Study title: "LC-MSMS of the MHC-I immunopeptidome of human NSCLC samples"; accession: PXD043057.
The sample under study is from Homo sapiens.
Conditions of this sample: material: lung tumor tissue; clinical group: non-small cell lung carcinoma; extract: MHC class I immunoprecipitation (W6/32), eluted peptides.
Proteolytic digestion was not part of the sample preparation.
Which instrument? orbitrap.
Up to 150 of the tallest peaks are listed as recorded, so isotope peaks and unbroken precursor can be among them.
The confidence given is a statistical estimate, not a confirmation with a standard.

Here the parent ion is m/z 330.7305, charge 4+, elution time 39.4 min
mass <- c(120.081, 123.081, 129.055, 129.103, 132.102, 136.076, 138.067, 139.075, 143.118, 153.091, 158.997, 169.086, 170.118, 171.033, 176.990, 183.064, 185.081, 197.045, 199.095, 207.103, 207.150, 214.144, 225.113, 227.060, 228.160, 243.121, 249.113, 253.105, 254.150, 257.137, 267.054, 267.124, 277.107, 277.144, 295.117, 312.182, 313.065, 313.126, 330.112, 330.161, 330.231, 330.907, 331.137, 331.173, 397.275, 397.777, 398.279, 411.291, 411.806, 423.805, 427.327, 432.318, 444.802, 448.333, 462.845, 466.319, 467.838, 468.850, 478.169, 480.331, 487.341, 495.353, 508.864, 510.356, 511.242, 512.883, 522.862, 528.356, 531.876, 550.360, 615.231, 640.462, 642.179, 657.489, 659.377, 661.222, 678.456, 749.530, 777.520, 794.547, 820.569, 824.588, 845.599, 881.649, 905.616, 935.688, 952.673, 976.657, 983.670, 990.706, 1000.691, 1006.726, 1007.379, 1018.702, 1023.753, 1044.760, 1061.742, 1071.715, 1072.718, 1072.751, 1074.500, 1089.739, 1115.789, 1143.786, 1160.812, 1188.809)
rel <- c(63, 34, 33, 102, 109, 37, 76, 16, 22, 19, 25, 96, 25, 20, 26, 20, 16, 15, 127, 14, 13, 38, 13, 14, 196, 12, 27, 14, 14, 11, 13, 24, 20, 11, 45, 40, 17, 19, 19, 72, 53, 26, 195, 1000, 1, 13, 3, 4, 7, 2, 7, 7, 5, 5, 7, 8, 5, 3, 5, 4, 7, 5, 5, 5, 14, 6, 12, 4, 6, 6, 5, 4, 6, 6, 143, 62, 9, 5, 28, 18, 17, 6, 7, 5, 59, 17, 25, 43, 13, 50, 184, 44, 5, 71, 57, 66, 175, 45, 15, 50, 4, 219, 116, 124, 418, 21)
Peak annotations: 132.10 y1, 444.80 b7-17(2+), 550.36 b4, 678.46 b5, 749.53 a6, 777.52 b6, 905.62 b7, 990.71 a8, 1000.69 b8-18, 1018.70 b8, 1061.74 a9, 1071.72 b9-18, 1072.72 b9-18 13C, 1089.74 b9, 1160.81 a10, 1188.81 b10
Assignment: HKRKKVKLAVL (0.99)
Formula: C61H114N20O12
Calculated monoisotopic mass: 1318.8925 Da
Mass error: +0.3 ppm
Intensity explained: 28%
Bond coverage: 7 of 10
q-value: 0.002
Organism: Homo sapiens
Observed mass: 1318.893 Da